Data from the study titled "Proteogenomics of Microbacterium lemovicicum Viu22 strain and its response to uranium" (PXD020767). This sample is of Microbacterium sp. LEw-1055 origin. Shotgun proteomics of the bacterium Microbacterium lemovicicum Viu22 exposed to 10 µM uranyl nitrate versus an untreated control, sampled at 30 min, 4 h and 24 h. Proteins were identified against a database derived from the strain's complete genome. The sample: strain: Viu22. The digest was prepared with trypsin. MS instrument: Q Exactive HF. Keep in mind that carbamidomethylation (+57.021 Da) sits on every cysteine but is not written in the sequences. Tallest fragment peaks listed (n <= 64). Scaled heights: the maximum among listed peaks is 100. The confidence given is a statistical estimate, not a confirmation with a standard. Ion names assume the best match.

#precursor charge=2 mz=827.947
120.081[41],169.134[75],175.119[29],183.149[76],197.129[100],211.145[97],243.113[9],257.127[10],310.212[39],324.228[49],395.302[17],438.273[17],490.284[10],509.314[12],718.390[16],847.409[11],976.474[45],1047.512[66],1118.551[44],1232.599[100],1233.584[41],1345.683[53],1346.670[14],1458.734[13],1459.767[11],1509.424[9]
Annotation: y1 at 175.119, y4 at 490.284, y6 at 718.390, y8 at 976.474, y9 at 1047.512, y10 at 1118.551, y11 at 1232.599, y12 at 1345.683, b2 at 197.129, b3 at 310.212, a2 at 169.134, internal PL-CO at 183.149, internal PL at 211.145, internal PLL at 324.228, internal PLLN at 438.273
Sequences that fit:
1) VPLLNAAEEVELAMR | 99%
Modified residues: none | Molecular formula: C72H123N19O23S | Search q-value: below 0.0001 | Residues whose order the peaks leave open: V1-P2, V10-E11, L12-M14